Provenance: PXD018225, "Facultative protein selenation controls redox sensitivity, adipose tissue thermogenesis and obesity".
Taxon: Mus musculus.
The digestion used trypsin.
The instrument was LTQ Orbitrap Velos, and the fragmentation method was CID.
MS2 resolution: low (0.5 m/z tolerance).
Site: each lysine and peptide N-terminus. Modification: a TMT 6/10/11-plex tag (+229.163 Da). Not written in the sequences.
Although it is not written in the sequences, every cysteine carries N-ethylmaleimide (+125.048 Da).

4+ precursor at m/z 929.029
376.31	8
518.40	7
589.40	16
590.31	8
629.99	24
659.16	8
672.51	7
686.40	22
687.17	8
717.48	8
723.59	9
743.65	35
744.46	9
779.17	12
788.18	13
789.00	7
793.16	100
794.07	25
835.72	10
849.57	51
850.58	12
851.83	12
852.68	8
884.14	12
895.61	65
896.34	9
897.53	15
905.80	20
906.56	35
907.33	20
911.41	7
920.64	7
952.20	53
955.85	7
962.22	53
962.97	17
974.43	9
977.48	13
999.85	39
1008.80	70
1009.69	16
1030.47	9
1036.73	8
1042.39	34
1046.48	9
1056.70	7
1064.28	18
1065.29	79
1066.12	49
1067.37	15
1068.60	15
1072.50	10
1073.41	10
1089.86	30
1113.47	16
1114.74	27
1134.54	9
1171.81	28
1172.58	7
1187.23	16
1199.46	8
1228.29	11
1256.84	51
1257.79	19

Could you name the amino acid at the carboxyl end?
Lysine [K].

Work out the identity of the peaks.
  376.31 y1 +K
  518.40 y3 +AA
  589.40 y4 +A
  717.48 y5 +Q
  723.59 y9++
  895.61 y12++ +SQE
  952.20 y13++ +I
  1008.80 y14++ +L
  1065.29 y15++ +I
  1114.74 y16++ +V
  1171.81 y17++ +N
  1228.29 y18++ +L
  1256.84 y19++ +G
  974.43 y23+++
  977.48 b7
  1064.28 b8 +S
  629.99 b10++ +HG
  686.40 b11++ +L
  849.57 b14++ +NVI
  905.80 b15++ +L
  1134.54 b19++
  1199.46 b20++ +E
  1042.39 b24+++
  1113.47 b27+++ +AAA
  1046.48 b8-H2O
  743.65 y16+++ or b12++
  793.16 b5 or b13++
  962.22 b16++ or b22+++
  999.85 b23+++ or y14-H2O++
  590.31 y4 isotope

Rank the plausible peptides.
AYAEELASHGLNVILISQEEEKLQAAAK - confident

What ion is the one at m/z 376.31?
It is y1 at m/z 376.31: the last residue (K), charge 1+.

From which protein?
Inactive hydroxysteroid dehydrogenase-like protein 1 (Hsdl1, Q8BTX9), residues 82 to 109.